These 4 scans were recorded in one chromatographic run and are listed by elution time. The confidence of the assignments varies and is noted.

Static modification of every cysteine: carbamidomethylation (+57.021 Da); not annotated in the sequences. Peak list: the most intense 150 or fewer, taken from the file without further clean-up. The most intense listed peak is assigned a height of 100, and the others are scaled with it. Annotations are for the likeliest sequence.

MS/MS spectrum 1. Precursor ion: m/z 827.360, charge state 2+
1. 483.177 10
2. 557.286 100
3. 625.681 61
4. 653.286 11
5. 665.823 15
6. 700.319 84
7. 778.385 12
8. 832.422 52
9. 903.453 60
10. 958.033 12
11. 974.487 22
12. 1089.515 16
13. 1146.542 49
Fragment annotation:
653.286: b8-H3PO4
665.823: y14^2+
700.319: y15-H3PO4^2+
778.385: p-H3PO4^2+
832.422: y8
903.453: y9
974.487: y10
1089.515: y11
1146.542: y12
Likeliest peptide: VGS[+79.9663]PSGDAASSTPPSTR
Estimated probability: 85%
Close rivals: none found
Bonds covered: 6 of 16
Species: Homo sapiens

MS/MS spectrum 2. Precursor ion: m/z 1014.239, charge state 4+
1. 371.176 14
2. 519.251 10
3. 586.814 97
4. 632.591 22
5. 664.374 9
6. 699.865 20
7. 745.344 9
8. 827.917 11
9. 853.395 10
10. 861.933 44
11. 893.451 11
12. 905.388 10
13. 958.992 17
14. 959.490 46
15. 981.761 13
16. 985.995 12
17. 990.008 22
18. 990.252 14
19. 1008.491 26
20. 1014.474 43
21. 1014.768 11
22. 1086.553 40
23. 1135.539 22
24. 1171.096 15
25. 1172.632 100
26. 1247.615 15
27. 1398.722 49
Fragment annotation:
586.814: y10^2+
664.374: y5
699.865: y12^2+
861.933: y16-H3PO4^2+
958.992: y18-H3PO4^2+
1086.553: y21-H3PO4^2+
1135.539: y21^2+
1172.632: y10
1398.722: y12
Likeliest peptide: LEQPEEDKYSKPTAPAPSAPPS[+79.9663]PSAPEPPKADLFEQK
Estimated probability: 50%
Close rivals: LEQPEEDKYSKPTAPAPSAPPSPS[+79.9663]APEPPKADLFEQK 10%

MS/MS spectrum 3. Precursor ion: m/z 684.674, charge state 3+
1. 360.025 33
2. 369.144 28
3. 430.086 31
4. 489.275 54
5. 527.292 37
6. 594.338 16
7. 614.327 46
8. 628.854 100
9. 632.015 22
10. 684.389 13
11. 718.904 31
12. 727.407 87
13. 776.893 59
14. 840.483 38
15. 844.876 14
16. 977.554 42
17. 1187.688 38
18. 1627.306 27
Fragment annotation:
369.144: b4-H2O
489.275: y9^2+
527.292: y5
594.338: y11^2+
614.327: y6
628.854: y12-H3PO4^2+
727.407: y7
776.893: y14^2+
840.483: y8
977.554: y9
1187.688: y11
Likeliest peptide: EAGELPTS[+79.9663]PLHLLSPGTPR
Estimated probability: 90%
Close rivals: none found
Bonds covered: 7 of 18
Species: Homo sapiens

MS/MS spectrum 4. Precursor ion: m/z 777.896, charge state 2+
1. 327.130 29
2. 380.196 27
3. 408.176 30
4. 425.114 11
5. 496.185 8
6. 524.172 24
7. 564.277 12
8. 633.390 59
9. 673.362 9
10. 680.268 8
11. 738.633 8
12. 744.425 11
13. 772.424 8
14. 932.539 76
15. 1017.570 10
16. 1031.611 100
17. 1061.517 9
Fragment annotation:
327.130: b3-H3PO4
425.114: b3
524.172: b4
633.390: y5
680.268: b6
744.425: y6-H2O
932.539: y8
1031.611: y9
Likeliest peptide: [+42.0106]-SS[+79.9663]QVVGIEPLYIK
Estimated probability: 65%
Close rivals: [+42.0106]-S[+79.9663]SQVVGIEPLYIK 25%
Species: Homo sapiens

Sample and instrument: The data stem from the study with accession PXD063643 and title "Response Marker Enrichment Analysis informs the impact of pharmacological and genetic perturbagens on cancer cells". Source species: Homo sapiens. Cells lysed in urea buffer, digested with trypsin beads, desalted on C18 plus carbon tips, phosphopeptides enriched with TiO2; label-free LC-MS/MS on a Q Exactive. Sample conditions: strain: HL-60; material: acute myeloid leukaemia cell line cells; health: acute myeloid leukaemia; treatment: cytarabine; dose: 2 µM; time: 6 h; extract: phosphopeptide enrichment (TiO2). Proteolytic enzyme: trypsin. For these measurements the instrument was Q Exactive.